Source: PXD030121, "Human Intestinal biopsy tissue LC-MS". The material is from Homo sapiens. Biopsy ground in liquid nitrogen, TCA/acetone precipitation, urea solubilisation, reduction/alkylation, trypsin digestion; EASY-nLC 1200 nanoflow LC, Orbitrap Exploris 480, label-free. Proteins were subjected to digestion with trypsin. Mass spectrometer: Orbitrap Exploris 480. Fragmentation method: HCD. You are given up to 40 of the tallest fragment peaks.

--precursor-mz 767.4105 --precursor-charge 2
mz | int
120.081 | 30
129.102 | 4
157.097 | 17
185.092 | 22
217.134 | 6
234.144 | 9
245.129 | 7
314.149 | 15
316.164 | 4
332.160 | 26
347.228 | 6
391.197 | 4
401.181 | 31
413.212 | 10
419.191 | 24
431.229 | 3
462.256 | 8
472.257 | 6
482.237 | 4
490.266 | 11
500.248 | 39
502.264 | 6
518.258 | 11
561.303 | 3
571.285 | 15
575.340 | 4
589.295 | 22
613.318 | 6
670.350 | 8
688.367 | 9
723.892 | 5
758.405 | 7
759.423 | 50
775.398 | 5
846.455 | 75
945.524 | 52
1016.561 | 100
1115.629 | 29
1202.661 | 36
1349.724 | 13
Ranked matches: {"SPFSVAVSPSLDLSK": 0.99}
Monoisotopic mass: 1532.8086 Da
Mass error: -1.4 ppm
Share of listed intensity explained: 97%
Cleavages seen: 12 of 14
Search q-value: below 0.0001
Species: Homo sapiens
Peak labels: imm. F at 120.08; y1-H2O at 129.10; a2 at 157.10; b2 at 185.09; int(PF-CO) at 217.13; y2 at 234.14; int(PF) at 245.13; b3-H2O at 314.15; b3 at 332.16; y3 at 347.23; a4 at 391.20; b4-H2O at 401.18; b4 at 419.19; int(PFSV) at 431.23; y4 at 462.26; a5 at 490.27; b5-H2O at 500.25; int(PFSVA) at 502.26; b5 at 518.26; a6 at 561.30; b6-H2O at 571.29; y5 at 575.34; b6 at 589.30; int(PSLDLS) at 613.32; b7-H2O at 670.35; b7 at 688.37; y14++ at 723.89; parent-H2O++ at 758.41; y7 at 759.42; b8 at 775.40; y8 at 846.46; y9 at 945.52; y10 at 1016.56; y11 at 1115.63; y12 at 1202.66; y13 at 1349.72